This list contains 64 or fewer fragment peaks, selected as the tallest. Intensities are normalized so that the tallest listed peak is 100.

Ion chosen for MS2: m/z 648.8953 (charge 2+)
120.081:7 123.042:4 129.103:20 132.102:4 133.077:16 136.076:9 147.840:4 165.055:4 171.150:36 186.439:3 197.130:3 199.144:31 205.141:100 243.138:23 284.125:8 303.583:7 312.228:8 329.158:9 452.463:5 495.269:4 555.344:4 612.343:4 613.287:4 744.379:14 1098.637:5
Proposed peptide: VVILKPGESLEL (confidence 90%)
Modifications: none
Elemental formula: C60H105N13O18
Precursor error: +4.6 ppm
Backbone bonds with an ion: 4 of 11
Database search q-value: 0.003
Protein: UPF0173 metal-dependent hydrolase PF1764 (PF1764, Q8U053)
Precursor neutral mass: 1295.776 Da
Peak labels: y1 +L at 132.102 | y7 at 744.379 | y10 +ILK at 1098.637 | b2 +VV at 199.144 | b3 +I at 312.228 | y2-H2O at 243.138 | a2 at 171.150 | int(PGE) at 284.125 | int(PGESLE) at 613.287

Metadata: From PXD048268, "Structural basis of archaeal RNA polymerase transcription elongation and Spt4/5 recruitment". Sample from Pyrococcus furiosus. Sample conditions: material: His-tag affinity eluate from cell lysate; genotype: His-tagged rpoD (RNA polymerase subunit D); treatment: pulldown bait: His-tagged RNA polymerase; time: 12 hours growth; medium: half-strength SME with yeast extract, peptone, pyruvate; setting: 95 °C, anaerobic. Cleavage enzyme: trypsin. Instrument of acquisition: Q Exactive HF.